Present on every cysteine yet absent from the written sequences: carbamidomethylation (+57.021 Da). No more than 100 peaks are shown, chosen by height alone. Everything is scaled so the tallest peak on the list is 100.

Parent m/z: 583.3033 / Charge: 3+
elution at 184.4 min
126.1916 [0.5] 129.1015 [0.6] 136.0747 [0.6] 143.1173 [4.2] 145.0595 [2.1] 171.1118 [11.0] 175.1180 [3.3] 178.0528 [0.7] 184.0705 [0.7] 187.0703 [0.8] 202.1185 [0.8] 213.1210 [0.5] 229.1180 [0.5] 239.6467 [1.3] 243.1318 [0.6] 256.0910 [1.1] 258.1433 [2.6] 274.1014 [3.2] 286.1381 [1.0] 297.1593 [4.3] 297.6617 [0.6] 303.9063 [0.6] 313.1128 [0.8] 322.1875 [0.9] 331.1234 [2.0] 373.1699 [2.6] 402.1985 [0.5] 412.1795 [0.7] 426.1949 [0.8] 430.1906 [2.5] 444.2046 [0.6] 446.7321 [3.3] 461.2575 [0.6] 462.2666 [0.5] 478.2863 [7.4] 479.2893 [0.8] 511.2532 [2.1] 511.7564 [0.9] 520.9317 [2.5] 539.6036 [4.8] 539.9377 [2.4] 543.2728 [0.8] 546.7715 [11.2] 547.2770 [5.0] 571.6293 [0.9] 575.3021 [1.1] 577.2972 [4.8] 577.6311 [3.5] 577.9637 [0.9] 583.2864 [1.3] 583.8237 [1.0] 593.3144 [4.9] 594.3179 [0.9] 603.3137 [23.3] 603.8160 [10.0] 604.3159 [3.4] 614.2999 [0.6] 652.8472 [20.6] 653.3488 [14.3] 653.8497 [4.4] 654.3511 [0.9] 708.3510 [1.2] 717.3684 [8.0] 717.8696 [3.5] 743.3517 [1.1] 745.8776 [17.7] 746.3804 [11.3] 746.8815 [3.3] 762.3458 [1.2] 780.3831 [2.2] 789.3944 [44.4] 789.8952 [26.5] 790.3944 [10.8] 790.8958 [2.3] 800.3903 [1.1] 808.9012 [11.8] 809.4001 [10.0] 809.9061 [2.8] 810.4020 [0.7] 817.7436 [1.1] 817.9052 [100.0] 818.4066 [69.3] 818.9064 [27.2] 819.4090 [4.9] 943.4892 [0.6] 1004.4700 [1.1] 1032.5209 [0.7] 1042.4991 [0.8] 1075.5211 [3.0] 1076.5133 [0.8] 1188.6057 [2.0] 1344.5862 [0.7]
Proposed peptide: IGSGEVIAELADDRFR
How sure: 99%
Mods: none; Molecular formula: C75H122N22O26; Calculated monoisotopic mass: 1746.8901 Da; Precursor mass error: -1.1 ppm; Share of listed intensity explained: 94%; Stretches of unproven order: L10-D12
What each peak is: 143.1173 [a2]; 145.0595 [internal GS]; 171.1118 [b2]; 175.1180 [y1]; 187.0703 [internal GE]; 229.1180 [internal EV]; 239.6467 [y3++]; 243.1318 [internal EL]; 256.0910 [internal SGE-H2O]; 258.1433 [b3]; 274.1014 [internal SGE]; 286.1381 [internal GEV]; 297.1593 [y4++]; 297.6617 [y4++ 13C]; 322.1875 [y2]; 331.1234 [internal GSGE]; 373.1699 [internal SGEV]; 426.1949 [b5-H2O]; 444.2046 [b5]; 446.7321 [y7++]; 461.2575 [y3-NH3]; 478.2863 [y3]; 479.2893 [y3 13C]; 511.2532 [y8++]; 511.7564 [y8++ 13C]; 543.2728 [b6]; 546.7715 [y9++]; 547.2770 [y9++ 13C]; 575.3021 [y4-H2O]; 577.2972 [p-H2O+++]; 577.6311 [p-H2O+++ 13C]; 577.9637 [p-H2O+++ 13C2]; 593.3144 [y4]; 594.3179 [y4 13C]; 603.3137 [y10++]; 603.8160 [y10++ 13C]; 604.3159 [y10++ 13C2]; 652.8472 [y11++]; 653.3488 [y11++ 13C]; 653.8497 [y11++ 13C2]; 654.3511 [y11++ 13C3]; 717.3684 [y12++]; 717.8696 [y12++ 13C]; 745.8776 [y13++]; 746.3804 [y13++ 13C]; 746.8815 [y13++ 13C2]; 762.3458 [y6-NH3]; 780.3831 [y14-H2O++]; 789.3944 [y14++]; 789.8952 [y14++ 13C]; 790.3944 [y14++ 13C2]; 790.8958 [y14++ 13C3]; 808.9012 [y15-H2O++]; 809.4001 [y15-H2O++ 13C]; 809.9061 [y15-H2O++ 13C2]; 810.4020 [y15-H2O++ 13C3]; 817.9052 [y15++]; 818.4066 [y15++ 13C]; 818.9064 [y15++ 13C2]; 819.4090 [y15++ 13C3]; 1004.4700 [y8-NH3]

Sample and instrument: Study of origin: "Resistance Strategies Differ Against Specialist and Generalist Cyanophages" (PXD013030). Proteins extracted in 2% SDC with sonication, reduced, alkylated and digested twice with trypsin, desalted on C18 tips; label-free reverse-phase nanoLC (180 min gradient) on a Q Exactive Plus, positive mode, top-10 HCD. Conditions of this sample: organism: Synechococcus; treatment: cyanophage infection. Protease: trypsin. Peptide fragmentation: HCD.